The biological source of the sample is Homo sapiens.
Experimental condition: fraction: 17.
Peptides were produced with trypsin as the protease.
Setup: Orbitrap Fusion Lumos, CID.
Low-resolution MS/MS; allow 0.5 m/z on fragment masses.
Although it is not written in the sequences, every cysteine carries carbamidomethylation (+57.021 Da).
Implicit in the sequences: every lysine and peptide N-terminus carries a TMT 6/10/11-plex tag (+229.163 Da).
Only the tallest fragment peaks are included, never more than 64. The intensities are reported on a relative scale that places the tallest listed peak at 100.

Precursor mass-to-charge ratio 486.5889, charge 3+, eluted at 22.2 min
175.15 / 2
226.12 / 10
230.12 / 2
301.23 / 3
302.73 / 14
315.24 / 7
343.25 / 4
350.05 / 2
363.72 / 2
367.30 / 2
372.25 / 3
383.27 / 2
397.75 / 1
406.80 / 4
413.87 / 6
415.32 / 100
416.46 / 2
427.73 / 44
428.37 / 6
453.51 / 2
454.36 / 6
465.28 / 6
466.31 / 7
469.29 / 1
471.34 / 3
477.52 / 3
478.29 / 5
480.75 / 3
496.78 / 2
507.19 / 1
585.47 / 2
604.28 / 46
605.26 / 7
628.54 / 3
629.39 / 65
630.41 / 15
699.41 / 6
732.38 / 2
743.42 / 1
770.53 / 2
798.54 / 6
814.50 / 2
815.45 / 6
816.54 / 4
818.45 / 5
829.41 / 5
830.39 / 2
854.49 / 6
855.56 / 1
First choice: HVYPQPGM[Oxidation]QR (prob. 0.90) / HVYPQP[Oxidation]GMQR (prob. 0.05)
The fragments leave the site open.
Mods: oxidation on M8; Formula: C61[13C]4H101N18[15N]O17S; Theoretical neutral mass: 1456.7448 Da; Intensity explained: 73%; Bonds covered: 5 of 9; Specificity: one end was not made by the enzyme
Annotated peaks, taking the likeliest candidate: [(415.32, "y7²⁺"), (629.39, "b3"), (604.28, "y5"), (427.73, "b5²⁺"), (630.41, "b3 iso1"), (302.73, "y5²⁺"), (315.24, "b3²⁺"), (605.26, "y5 iso1"), (466.31, "b2"), (854.49, "b5"), (829.41, "y7"), (175.15, "y1"), (830.39, "y7 iso1"), (732.38, "y6"), (855.56, "b5 iso1")]